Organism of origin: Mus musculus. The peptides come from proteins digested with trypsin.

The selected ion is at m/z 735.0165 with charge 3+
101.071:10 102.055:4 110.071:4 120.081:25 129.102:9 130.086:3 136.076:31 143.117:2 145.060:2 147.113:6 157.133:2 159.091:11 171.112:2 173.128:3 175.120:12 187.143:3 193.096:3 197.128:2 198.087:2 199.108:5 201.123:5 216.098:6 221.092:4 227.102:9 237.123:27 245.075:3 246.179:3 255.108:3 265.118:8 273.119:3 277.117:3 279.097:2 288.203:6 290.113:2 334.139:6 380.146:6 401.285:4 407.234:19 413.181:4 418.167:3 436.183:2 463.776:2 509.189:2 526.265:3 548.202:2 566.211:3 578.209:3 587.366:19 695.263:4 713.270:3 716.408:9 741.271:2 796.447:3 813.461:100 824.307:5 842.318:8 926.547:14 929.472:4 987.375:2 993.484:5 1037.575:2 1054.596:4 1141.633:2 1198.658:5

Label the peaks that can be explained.
813.461: y(6) | 136.076: Y immonium | 237.123: a(2) | 120.081: F immonium | 587.366: y(4) | 407.234: y(6) 2+ | 926.547: y(7) | 175.120: y(1) | 159.091: W immonium | 101.071: Q immonium | 716.408: y(5) | 227.102: internal PE | 842.318: b(7) | 265.118: b(2) | 288.203: y(2) | 334.139: internal EGF | 216.098: internal SQ | 380.146: b(3) | 199.108: internal PE-CO | 824.307: b(7)-H2O | 1198.658: y(10) | 413.181: internal PEW | 401.285: y(3) | 1054.596: y(8) | 221.092: internal YG | 695.263: b(6)-H2O | 102.055: E immonium | 245.075: internal DE | 713.270: b(6) | 193.096: internal YG-CO | 566.211: b(5) | 526.265: internal LPEW | 273.119: internal GSQ | 277.117: internal FE | 255.108: internal GSQ-H2O | 548.202: b(5)-H2O | 198.087: internal SQ-H2O | 279.097: internal YD | 1037.575: y(8)-NH3 | 463.776: y(7) 2+ | 1141.633: y(9) | 509.189: b(4) | 436.183: internal YGSQ | 987.375: b(8)-H2O | 145.060: internal GS

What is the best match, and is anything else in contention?
TYDEGFEYGSQLPEWLLR
Certainty: 0.99